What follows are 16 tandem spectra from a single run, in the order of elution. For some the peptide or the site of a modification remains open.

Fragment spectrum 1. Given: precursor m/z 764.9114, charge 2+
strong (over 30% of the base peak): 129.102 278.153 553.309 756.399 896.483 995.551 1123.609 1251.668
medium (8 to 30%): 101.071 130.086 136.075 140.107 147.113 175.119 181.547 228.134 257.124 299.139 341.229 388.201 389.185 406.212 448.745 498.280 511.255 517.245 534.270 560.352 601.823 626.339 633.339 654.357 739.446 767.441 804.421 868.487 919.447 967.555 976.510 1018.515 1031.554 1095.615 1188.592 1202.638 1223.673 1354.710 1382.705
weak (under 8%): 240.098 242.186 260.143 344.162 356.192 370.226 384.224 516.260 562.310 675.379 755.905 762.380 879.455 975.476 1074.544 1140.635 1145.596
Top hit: RK[Propionyl]PDTIEVQQMK
Assignment confidence: 0.90
Competing matches: -
Explained peaks: Imm-Q (101.071) | y1-H2O (129.102) | y1-NH3 (130.086) | y1 (147.113) | internal-VQ (228.134) | internal-QQ (257.124) | y2-H2O (260.143) | y2 (278.153) | b2 (341.229) | internal-VQQ (356.192) | b6++ (384.224) | y3-H2O (388.201) | y3-NH3 (389.185) | y3 (406.212) | b7++ (448.745) | b8++ (498.280) | y4-H2O (516.260) | y4-NH3 (517.245) | y4 (534.270) | b4 (553.309) | b9++ (562.310) | b10++ (626.339) | y5 (633.339) | b5 (654.357) | a6 (739.446) | precursor-H2O++ (755.905) | precursor-NH3++ (756.399) | y6 (762.380) | b6 (767.441) | a7 (868.487) | b7-NH3 (879.455) | b7 (896.483) | a8 (967.555) | y8 (976.510) | b8 (995.551) | a9 (1095.615) | b9 (1123.609) | y10 (1188.592) | a10 (1223.673) | b10 (1251.668) | y11-H2O (1354.710) | b11 (1382.705)

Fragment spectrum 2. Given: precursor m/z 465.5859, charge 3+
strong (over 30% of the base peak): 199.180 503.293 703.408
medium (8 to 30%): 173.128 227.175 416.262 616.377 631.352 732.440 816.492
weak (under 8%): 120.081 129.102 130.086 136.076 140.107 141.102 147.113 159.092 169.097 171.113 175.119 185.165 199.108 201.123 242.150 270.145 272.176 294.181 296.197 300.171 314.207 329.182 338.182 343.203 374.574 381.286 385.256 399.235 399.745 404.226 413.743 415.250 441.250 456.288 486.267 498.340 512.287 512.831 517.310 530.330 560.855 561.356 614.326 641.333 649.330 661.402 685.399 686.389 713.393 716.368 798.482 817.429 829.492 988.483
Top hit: IARDEGGK[Propionyl]AFFK
Assignment confidence: 0.40
Competing matches: -
Explained peaks: Imm-F (120.081) | y1-H2O (129.102) | y1-NH3 (130.086) | y1 (147.113) | y2 (294.181) | y3 (441.250) | y4 (512.287) | y11++ (641.333)

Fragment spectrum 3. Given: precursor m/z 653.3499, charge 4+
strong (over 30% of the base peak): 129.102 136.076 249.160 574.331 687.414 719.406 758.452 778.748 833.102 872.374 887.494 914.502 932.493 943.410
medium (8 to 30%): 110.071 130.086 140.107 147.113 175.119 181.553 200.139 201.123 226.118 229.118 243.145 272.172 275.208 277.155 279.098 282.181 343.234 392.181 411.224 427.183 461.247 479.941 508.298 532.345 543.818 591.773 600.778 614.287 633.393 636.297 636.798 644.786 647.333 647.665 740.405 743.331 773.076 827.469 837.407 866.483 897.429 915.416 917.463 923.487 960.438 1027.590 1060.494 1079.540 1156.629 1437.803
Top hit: IYDLNKPEAEPK[Propionyl]EISGHTSGIKK
Assignment confidence: 0.90
Competing matches: -
Explained peaks: Imm-H (110.071) | y1-H2O (129.102) | y1-NH3 (130.086) | Imm-Y (136.076) | y1 (147.113) | internal-IS (201.123) | internal-DL (229.118) | internal-NK (243.145) | a2 (249.160) | y2 (275.208) | b2 (277.155) | internal-YD (279.098) | internal-PK[Propionyl] (282.181) | b3 (392.181) | internal-EPK[Propionyl] (411.224) | internal-PEAE (427.183) | y13+++ (479.941) | y5 (532.345) | y6 (633.393) | y13++ (719.406) | y20+++ (740.405) | y21+++ (778.748) | y8 (827.469) | y22+++ (833.102) | y9 (914.502) | y17-H2O++ (923.487) | y17++ (932.493) | y10 (1027.590) | y11 (1156.629) | y13 (1437.803)

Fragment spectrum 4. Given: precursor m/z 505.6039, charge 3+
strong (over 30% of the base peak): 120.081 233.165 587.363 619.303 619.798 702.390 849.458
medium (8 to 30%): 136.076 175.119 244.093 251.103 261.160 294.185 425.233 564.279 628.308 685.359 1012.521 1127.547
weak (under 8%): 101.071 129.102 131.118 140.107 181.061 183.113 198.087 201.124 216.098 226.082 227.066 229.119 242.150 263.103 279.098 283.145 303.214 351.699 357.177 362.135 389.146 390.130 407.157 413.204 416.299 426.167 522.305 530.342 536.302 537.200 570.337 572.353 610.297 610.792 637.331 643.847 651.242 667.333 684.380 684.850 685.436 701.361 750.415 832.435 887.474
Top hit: LDSQK[Propionyl]HIDFSLR
Assignment confidence: 0.75
Competing matches: -
Explained peaks: Imm-Q (101.071) | Imm-F (120.081) | y1 (175.119) | a2 (201.124) | b2 (229.119) | y4 (522.305) | y8++ (536.302) | y5 (637.331) | y10++ (643.847) | y11++ (701.361) | y6 (750.415) | y7 (887.474)

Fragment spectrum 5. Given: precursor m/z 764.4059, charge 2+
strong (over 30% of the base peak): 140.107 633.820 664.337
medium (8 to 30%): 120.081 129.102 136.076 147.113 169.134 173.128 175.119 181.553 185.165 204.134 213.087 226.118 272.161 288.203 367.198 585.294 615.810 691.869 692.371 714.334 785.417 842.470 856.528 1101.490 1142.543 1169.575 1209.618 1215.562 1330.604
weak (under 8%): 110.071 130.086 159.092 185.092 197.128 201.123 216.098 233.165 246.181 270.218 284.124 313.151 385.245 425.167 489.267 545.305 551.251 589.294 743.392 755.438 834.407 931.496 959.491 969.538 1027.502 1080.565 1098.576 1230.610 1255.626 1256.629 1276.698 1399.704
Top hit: KSDVEAIFSK[Propionyl]YGK
Assignment confidence: 0.90
Competing matches: -
Explained peaks: Imm-F (120.081) | y1-H2O (129.102) | y1-NH3 (130.086) | Imm-Y (136.076) | y1 (147.113) | y2 (204.134) | b3-H2O (313.151) | y3 (367.198) | b7 (743.392) | y6 (785.417) | b9-H2O (959.491) | y8 (969.538) | y9-H2O (1080.565) | y9 (1098.576) | y12 (1399.704)

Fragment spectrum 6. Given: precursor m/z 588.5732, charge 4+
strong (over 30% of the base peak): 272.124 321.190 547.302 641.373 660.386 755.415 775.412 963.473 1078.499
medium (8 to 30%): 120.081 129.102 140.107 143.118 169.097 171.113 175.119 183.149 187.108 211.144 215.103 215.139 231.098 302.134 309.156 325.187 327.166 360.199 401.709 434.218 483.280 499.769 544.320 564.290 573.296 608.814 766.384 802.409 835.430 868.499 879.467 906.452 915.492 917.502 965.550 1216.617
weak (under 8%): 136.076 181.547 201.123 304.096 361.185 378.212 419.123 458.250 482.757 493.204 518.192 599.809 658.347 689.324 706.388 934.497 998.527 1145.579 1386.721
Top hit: VAPEEHPVLLTEAPLNPK[Propionyl]ANR
Assignment confidence: 0.40
Competing matches: -
Explained peaks: a2 (143.118) | b2 (171.113) | y1 (175.119) | internal-TEA (302.134) | y5++ (321.190) | internal-PLN (325.187) | y3 (360.199) | y6++ (378.212) | y8++ (483.280) | internal-PEEH (493.204) | y4 (544.320) | y5 (641.373) | b12++ (658.347) | internal-PEEHPV (689.324) | y6 (755.415) | y7 (868.499) | y8 (965.550) | b13 (1386.721)

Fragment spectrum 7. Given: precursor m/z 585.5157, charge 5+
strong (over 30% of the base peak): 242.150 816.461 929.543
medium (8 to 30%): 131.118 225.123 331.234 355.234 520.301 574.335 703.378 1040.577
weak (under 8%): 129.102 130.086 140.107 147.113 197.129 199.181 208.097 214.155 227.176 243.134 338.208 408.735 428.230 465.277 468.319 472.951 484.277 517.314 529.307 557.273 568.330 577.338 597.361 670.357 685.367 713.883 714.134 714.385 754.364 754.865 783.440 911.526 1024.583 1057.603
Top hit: IQLEIYQYEEDILTVLGVLLSDTQK
Assignment confidence: 0.30
Competing matches: ASEEHLK[Propionyl]QHYIDLKDRPFFPGLVK, probability 0.10
The fragments do not clearly separate these candidates.
Explained peaks, assuming the first: y1-H2O (129.102) | y1-NH3 (130.086) | y1 (147.113) | a2 (214.155) | b2-NH3 (225.123) | b2 (242.150) | b3-NH3 (338.208) | b3 (355.234) | b4 (484.277) | b5 (597.361)

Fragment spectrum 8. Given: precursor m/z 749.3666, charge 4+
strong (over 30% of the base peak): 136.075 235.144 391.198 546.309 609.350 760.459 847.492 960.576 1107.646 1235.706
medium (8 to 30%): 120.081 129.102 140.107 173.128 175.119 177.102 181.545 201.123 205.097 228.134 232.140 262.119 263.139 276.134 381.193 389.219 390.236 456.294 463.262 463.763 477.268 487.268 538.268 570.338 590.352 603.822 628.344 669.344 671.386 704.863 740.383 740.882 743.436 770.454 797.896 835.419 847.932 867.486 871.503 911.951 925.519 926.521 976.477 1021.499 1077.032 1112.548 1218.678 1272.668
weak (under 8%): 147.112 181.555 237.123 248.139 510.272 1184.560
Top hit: GFGFVTYATVEEVDAAMNARPHK[Carbamidomethyl]VDGR
Assignment confidence: 0.25
Competing matches: GFGFVTYATVEEVDAAMNARPH[Carbamidomethyl]KVDGR, probability 0.05
Positional isomers that this scan does not fully resolve.
Explained peaks, assuming the first: Imm-F (120.081) | Imm-Y (136.075) | y1 (175.119) | a2 (177.102) | b2 (205.097) | y2 (232.140) | b3 (262.119) | y10++ (603.822) | y11++ (669.344) | y12++ (704.863) | y13++ (740.383) | y13++ isotope (740.882) | y14++ (797.896) | y16++ (911.951) | y17++ (976.477)

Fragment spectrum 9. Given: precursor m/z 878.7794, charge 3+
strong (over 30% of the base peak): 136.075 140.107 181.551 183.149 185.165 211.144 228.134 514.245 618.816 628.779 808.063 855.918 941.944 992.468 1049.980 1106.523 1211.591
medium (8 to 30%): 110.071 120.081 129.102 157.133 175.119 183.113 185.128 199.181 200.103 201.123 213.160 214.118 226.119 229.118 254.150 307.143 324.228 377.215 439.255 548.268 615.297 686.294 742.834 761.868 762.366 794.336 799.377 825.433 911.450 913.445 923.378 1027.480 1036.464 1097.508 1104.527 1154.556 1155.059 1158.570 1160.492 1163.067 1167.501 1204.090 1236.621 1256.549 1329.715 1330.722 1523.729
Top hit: LVPLLDTGDIIIDGGN[Deamidated]SEYRDTTR
Assignment confidence: 0.98
Competing matches: -
Explained peaks: Imm-Y (136.075) | y1 (175.119) | internal-PL-CO (183.149) | a2 (185.165) | internal-LD-CO (201.123) | internal-PL (211.144) | b2 (213.160) | internal-LD (229.118) | internal-PLL (324.228) | y3 (377.215) | internal-PLLD (439.255) | y8++ (514.245) | y11++ (628.779) | y12++ (686.294) | y13++ (742.834) | y14++ (799.377) | y22+++ (808.063) | y15++ (855.918) | y17++ (941.944) | y18++ (992.468) | y8 (1027.480) | y19++ (1049.980) | y20-H2O++ (1097.508) | y20++ (1106.523) | y21-NH3++ (1154.556) | y21-NH3++ isotope (1155.059) | y21++ (1163.067) | y22++ (1211.591) | y11 (1256.549)

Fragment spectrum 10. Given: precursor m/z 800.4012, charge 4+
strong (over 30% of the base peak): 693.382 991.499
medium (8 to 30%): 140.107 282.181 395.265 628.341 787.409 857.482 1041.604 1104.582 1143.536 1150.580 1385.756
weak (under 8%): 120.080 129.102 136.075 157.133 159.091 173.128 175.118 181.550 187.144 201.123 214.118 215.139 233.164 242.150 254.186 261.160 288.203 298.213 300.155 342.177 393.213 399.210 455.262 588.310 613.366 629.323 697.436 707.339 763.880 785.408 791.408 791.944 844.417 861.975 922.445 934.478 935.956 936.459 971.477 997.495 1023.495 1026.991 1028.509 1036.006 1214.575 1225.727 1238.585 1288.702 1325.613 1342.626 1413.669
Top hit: VNQIGSVTESIQAC[Carbamidomethyl]K[Acetyl]LAQSNGWGVMVSHR
Assignment confidence: 0.30
Competing matches: -
Explained peaks: Imm-W (159.091) | y1 (175.118) | b2 (214.118) | b3 (342.177) | y7++ (393.213) | y3 (399.210) | b4 (455.262) | y5 (629.323) | y7 (785.408) | y16++ (936.459) | y8 (971.477) | b10-H2O (997.495) | y18-H2O++ (1026.991) | y9 (1028.509) | y18++ (1036.006) | b25-NH3++ (1342.626)

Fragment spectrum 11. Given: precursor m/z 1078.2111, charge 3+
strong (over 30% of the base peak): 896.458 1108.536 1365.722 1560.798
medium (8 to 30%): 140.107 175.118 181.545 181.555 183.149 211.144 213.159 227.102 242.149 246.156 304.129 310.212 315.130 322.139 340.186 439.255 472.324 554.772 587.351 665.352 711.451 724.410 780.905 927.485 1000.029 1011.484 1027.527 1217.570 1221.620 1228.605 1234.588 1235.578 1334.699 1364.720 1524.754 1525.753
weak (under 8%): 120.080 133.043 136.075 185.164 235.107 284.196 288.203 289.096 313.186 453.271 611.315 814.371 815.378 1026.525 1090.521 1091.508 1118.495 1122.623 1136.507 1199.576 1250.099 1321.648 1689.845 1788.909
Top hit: YASIC[Carbamidomethyl]QQNGIVPIVEPEILPDGDHDLK[Propionyl]R
Assignment confidence: 0.90
Competing matches: -
Explained peaks: Imm-C(cam) (133.043) | Imm-Y (136.075) | y1 (175.118) | internal-PI-CO (183.149) | internal-IV-CO (185.164) | internal-PI (211.144) | internal-IV (213.159) | internal-EP (227.102) | b2 (235.107) | internal-C[Carbamidomethyl]Q (289.096) | b3-H2O (304.129) | internal-IVP (310.212) | b3 (322.139) | internal-PEI (340.186) | internal-PIVE (439.255) | internal-PEIL (453.271) | y3 (472.324) | y9++ (554.772) | y4 (587.351) | y10++ (611.315) | internal-PIVEPE (665.352) | y5 (724.410) | y13++ (780.905) | y7 (896.458) | y17++ (1000.029) | y8 (1011.484) | y9-H2O (1090.521) | y9-NH3 (1091.508) | y9 (1108.536) | b10-NH3 (1118.495) | b11-NH3 (1217.570) | y10 (1221.620) | b11 (1234.588) | y11 (1334.699) | y13 (1560.798) | y14 (1689.845) | y15 (1788.909)

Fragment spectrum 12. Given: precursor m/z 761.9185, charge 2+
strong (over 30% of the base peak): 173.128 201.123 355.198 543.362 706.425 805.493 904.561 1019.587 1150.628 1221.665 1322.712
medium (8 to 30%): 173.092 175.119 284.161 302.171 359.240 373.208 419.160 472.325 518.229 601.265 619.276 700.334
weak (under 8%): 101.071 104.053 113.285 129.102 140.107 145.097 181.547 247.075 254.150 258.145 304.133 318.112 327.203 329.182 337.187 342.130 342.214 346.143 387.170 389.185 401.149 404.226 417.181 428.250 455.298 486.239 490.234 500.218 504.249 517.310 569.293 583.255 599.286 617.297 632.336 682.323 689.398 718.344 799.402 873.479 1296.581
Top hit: TVTAMDVVYALK[Propionyl]R
Assignment confidence: 0.90
Competing matches: -
Explained peaks: Imm-M (104.053) | internal-TA-CO (145.097) | internal-TA (173.092) | a2 (173.128) | y1 (175.119) | b2 (201.123) | internal-MD (247.075) | b3-H2O (284.161) | b3 (302.171) | internal-TAM (304.133) | internal-AMD (318.112) | y2-NH3 (342.214) | internal-MDV (346.143) | b4-H2O (355.198) | y2 (359.240) | b4 (373.208) | internal-AMDV (417.181) | internal-TAMD (419.160) | y3-NH3 (455.298) | y3 (472.325) | b5-H2O (486.239) | b5 (504.249) | y4 (543.362) | b6-H2O (601.265) | b6 (619.276) | y5-NH3 (689.398) | b7-H2O (700.334) | y5 (706.425) | b7 (718.344) | b8-H2O (799.402) | y6 (805.493) | y7 (904.561) | y8 (1019.587) | y9 (1150.628) | y10 (1221.665) | y11 (1322.712)

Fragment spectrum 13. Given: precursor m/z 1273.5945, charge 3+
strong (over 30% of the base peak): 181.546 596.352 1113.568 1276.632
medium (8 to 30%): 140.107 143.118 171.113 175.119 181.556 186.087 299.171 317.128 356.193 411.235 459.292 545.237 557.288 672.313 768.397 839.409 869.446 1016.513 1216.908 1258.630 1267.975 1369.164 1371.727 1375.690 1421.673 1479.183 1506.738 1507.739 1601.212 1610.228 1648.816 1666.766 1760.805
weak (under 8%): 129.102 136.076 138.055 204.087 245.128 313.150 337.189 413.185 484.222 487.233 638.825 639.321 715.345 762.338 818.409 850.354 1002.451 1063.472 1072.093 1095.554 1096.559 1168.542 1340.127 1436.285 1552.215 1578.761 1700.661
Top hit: AVQGMLDFDYVC[Carbamidomethyl]SRDEPSVAAMVYPFTGDHK[Propionyl]QK selected as M+1
Assignment confidence: 0.40
Competing matches: -
Explained peaks: y1-H2O (129.102) | Imm-Y (136.076) | a2 (143.118) | b2 (171.113) | internal-QG (186.087) | internal-PF (245.128) | b3 (299.171) | internal-QGM (317.128) | b4 (356.193) | y3 (459.292) | b5 (487.233) | y9++ (557.288) | y4 (596.352) | y10++ (638.825) | y10++ isotope (639.321) | b7 (715.345) | y6 (768.397) | y7 (869.446) | y8 (1016.513) | y9-H2O (1095.554) | y9-H2O isotope (1096.559) | y9 (1113.568) | y10-H2O (1258.630) | y10 (1276.632) | y11 (1375.690) | y12 (1506.738) | y12 isotope (1507.739) | y26++ (1552.215) | y27-NH3++ (1601.212) | y14 (1648.816)

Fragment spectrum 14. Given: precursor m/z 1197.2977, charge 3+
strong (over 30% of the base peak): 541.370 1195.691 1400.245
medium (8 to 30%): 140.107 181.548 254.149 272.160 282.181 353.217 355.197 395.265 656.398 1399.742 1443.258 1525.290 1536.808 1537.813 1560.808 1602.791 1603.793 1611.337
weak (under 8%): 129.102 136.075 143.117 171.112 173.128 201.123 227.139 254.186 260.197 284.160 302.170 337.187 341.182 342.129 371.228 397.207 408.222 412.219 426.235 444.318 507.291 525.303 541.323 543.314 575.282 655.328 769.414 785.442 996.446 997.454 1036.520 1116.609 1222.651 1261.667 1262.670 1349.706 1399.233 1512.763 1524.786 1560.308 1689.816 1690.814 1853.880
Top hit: GITVTAYSPLGSPDRPWAK[Propionyl]PEDPSLLEDPK[Propionyl]IK
Assignment confidence: 0.35
Competing matches: -
Explained peaks: y1-H2O (129.102) | Imm-Y (136.075) | a2 (143.117) | b2 (171.112) | internal-TV-CO (173.128) | internal-TV (201.123) | b3-H2O (254.149) | internal-K[Propionyl]P-CO (254.186) | y2 (260.197) | b3 (272.160) | internal-K[Propionyl]P (282.181) | internal-TVT-H2O (284.160) | internal-TVT (302.170) | internal-PED (342.129) | b4-H2O (353.217) | internal-SPLG (355.197) | b4 (371.228) | internal-PK[Propionyl]I (395.265) | internal-DPK[Propionyl] (397.207) | y3 (444.318) | b6-H2O (525.303) | y4 (541.370) | b6 (543.314) | internal-PSLLED (655.328) | y5 (656.398) | y6 (785.442) | y10 (1195.691) | y24++ (1399.233) | y13 (1536.808) | y13 isotope (1537.813)

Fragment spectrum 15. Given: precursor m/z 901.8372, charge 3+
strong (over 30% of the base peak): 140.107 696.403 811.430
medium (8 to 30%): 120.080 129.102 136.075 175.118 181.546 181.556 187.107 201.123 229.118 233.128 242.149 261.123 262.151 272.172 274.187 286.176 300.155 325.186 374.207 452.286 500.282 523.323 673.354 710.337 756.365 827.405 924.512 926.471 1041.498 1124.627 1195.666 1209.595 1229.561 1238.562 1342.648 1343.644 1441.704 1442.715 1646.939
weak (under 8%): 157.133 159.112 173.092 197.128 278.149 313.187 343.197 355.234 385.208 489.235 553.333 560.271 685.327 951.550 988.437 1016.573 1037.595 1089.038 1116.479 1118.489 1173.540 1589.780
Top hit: DLAPYLPSVTPGLK[Propionyl]ASLLDPVPEVR
Assignment confidence: 0.90
Competing matches: -
Explained peaks: Imm-Y (136.075) | internal-SV-CO (159.112) | y1 (175.118) | internal-SV (187.107) | internal-PV (197.128) | a2 (201.123) | b2 (229.118) | internal-PY-CO (233.128) | internal-PY (261.123) | y2 (274.187) | b3 (300.155) | internal-K[Propionyl]AS-H2O (325.186) | internal-K[Propionyl]AS (343.197) | internal-GLK[Propionyl] (355.234) | internal-PYL (374.207) | internal-PSVT (385.208) | internal-PGLK[Propionyl] (452.286) | y4 (500.282) | internal-PGLK[Propionyl]A (523.323) | b5 (560.271) | b6 (673.354) | y6 (696.403) | y7 (811.430) | y8 (924.512) | y9 (1037.595) | y10 (1124.627) | y11 (1195.666) | y15 (1646.939)

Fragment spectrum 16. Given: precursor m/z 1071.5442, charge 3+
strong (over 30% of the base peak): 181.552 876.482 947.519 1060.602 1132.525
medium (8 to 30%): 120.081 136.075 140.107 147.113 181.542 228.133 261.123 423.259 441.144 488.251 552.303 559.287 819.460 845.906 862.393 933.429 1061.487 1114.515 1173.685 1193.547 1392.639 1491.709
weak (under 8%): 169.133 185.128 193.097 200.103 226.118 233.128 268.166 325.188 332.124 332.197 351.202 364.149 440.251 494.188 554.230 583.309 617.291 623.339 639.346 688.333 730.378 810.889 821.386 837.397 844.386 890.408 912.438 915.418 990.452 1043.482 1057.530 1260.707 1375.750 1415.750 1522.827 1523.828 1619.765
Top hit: GYADSPSK[Propionyl]AGAAPYVQAFDSLLAGPVAEYLK
Assignment confidence: 0.60
Competing matches: -
Explained peaks: Imm-F (120.081) | Imm-Y (136.075) | y1 (147.113) | internal-LA (185.128) | a2 (193.097) | internal-QA (200.103) | internal-AGP (226.118) | internal-VQ (228.133) | internal-PY-CO (233.128) | internal-PY (261.123) | internal-PVA (268.166) | internal-AGPV (325.188) | internal-AEY (364.149) | y3 (423.259) | internal-PSK[Propionyl]A (440.251) | internal-PYVQ (488.251) | b5 (494.188) | y4 (552.303) | internal-PYVQA (559.287) | y5 (623.339) | y7 (819.460) | b17-NH3++ (837.397) | b8-H2O (844.386) | b17++ (845.906) | b8 (862.393) | y8 (876.482) | b9-H2O (915.418) | b9 (933.429) | y9 (947.519) | b10 (990.452) | b11-H2O (1043.482) | y10 (1060.602) | b11 (1061.487) | b12-H2O (1114.515) | b12 (1132.525) | y11 (1173.685) | y12 (1260.707) | y13 (1375.750) | b14 (1392.639) | b15 (1491.709) | b16 (1619.765)

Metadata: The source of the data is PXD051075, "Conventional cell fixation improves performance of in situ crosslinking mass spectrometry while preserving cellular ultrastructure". Species listed for the study: Escherichia coli and Homo sapiens. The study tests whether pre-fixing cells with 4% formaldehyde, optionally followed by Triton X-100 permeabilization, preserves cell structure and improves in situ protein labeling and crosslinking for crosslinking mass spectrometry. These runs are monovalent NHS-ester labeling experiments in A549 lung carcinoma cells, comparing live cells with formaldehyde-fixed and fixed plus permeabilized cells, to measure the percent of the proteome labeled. Proteins were cut into peptides with trypsin. The spectra come from Orbitrap Eclipse, and fragmentation was by HCD.